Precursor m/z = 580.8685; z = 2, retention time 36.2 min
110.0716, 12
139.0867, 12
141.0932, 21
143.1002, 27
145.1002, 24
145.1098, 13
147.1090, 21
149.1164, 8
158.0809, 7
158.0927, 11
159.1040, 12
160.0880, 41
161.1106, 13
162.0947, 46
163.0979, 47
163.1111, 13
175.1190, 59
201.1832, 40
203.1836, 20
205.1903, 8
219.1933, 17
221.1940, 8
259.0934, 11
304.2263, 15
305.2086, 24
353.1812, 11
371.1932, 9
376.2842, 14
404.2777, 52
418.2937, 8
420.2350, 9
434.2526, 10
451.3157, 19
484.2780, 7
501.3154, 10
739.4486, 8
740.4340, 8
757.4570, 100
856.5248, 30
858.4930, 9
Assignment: [iTRAQ8plex]-VPTATLVR
Posterior probability: 0.90
Mass error: -0.6 ppm; Share of listed intensity explained: 32%; Precursor neutral mass: 1159.722 Da
Peaks accounted for: y1-NH3 158.09, y1 175.12, internal PTAT 371.19, a1 376.28, b1 404.28, internal PTATL 484.28, y7-H2O 739.45, y7-NH3 740.43, y7 757.46

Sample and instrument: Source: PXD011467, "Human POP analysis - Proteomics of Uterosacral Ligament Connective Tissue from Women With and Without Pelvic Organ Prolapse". Sampled organism(s): Homo sapiens. Experimental condition: material: uterosacral ligament connective tissue. The peptides result from digestion with trypsin. MS used: Q Exactive.